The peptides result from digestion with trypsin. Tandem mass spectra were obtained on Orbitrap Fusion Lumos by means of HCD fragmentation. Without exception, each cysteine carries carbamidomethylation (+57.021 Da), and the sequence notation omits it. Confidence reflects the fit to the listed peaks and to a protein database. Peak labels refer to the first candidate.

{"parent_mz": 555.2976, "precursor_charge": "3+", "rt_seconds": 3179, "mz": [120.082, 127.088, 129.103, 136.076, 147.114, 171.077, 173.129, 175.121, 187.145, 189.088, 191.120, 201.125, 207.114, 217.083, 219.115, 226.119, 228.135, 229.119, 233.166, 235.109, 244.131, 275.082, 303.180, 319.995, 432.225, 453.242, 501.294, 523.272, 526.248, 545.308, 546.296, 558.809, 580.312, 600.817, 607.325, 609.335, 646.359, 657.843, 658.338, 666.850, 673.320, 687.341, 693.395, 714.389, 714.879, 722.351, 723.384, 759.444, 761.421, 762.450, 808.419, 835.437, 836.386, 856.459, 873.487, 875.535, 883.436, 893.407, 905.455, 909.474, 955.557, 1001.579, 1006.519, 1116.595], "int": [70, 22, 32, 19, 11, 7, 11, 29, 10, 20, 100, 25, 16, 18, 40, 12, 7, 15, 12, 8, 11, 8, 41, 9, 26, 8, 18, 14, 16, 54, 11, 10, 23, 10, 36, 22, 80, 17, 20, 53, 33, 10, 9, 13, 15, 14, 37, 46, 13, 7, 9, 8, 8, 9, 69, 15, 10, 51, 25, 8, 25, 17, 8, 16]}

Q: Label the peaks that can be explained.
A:
  175.121 y1
  303.180 y2
  432.225 y3
  545.308 y4
  646.359 y5
  759.444 y6
  873.487 y7
  1001.579 y8
  501.294 y8^2
  558.809 y9^2
  609.335 y10^2
  666.850 y11^2
  723.384 y12^2
  219.115 b2
  905.455 b8
  856.459 y7-NH3
  600.817 y10-NH3^2
  657.843 y11-H2O^2
  658.338 y11-NH3^2
  714.389 y12-H2O^2
  714.879 y12-NH3^2
  191.120 a2
  189.088 int DT-CO
  201.125 int ID-CO
  217.083 int DT
  228.135 int NL
  229.119 int ID
  244.131 int DK
  120.082 F immonium

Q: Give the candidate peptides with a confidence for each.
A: AFIDTDKNLTLEQR - 99%

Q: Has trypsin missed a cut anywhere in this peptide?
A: Count: 1. Location: after K7.

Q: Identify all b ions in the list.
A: b2 and b8.

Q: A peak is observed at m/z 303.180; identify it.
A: The peak at m/z 303.180 belongs to y2, i.e. the last 2 residues (QR), charge 1+.

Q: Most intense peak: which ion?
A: m/z 191.120 corresponds to a2, i.e. the first 2 residues (AF), charge 1+, minus CO.